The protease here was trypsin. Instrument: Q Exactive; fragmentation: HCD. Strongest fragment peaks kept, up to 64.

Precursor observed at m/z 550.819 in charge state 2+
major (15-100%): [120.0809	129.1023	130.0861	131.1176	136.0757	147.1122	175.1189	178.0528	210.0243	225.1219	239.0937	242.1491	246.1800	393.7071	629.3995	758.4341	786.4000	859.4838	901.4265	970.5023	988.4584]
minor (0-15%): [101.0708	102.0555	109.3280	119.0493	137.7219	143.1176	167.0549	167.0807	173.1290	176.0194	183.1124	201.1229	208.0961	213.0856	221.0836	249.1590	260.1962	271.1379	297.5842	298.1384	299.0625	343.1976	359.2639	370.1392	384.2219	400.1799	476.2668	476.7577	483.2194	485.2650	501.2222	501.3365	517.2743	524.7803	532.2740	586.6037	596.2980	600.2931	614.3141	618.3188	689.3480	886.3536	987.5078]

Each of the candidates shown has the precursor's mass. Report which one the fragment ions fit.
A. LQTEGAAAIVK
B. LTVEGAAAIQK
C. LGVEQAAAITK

LQTEGAAAIVK (A).

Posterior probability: 99%
Fragment matches: immonium Q 101.0708 | immonium E 102.0555 | y1-18 129.1023 | y1-17 130.0861 | y1 147.1122 | b2-17 225.1219 | b2 242.1491 | y2 246.1800 | internal-GAAA 271.1379 | b3 343.1976 | y3 359.2639 | y10-18^2 485.2650 | y5 501.3365 | b6 600.2931 | y7 629.3995 | y8 758.4341 | y9 859.4838